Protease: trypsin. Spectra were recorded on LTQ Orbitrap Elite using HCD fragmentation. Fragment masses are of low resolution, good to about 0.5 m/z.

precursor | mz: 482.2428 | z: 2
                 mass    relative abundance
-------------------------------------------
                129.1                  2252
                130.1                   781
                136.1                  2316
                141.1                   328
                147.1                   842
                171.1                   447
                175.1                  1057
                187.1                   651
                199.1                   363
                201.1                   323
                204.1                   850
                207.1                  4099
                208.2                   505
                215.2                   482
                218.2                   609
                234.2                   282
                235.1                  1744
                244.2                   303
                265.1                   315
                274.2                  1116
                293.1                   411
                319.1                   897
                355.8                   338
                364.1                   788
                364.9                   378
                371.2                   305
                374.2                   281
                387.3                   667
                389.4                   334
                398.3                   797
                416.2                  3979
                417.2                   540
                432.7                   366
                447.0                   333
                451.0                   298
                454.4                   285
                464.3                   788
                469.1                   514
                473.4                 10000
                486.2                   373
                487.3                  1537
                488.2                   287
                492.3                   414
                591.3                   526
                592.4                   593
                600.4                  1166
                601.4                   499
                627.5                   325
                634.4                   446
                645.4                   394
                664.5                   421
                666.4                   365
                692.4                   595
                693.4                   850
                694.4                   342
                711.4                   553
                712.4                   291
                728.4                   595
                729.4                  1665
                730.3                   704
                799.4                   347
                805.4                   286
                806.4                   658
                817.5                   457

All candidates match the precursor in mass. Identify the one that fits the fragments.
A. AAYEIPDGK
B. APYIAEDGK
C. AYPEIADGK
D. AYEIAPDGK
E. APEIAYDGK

The answer is D. Number of matched b and y ions: 9 for A, 7 for B, 9 for C, 15 for D and 8 for E.

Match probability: 99%
Marked peaks: 147.1 y1, 204.1 y2, 319.1 y3, 416.2 y4, 487.3 y5, 600.4 y6, 729.4 y7, 235.1 b2, 364.1 b3, 645.4 b6, 817.5 b8, 129.1 y1-H2O, 187.1 y2-NH3, 398.3 y4-H2O, 711.4 y7-H2O, 799.4 b8-H2O, 207.1 a2, 473.4 precursor-H2O^2+, 136.1 Imm-Y, 417.2 y4 isotope, 488.2 y5 isotope, 601.4 y6 isotope, 730.3 y7 isotope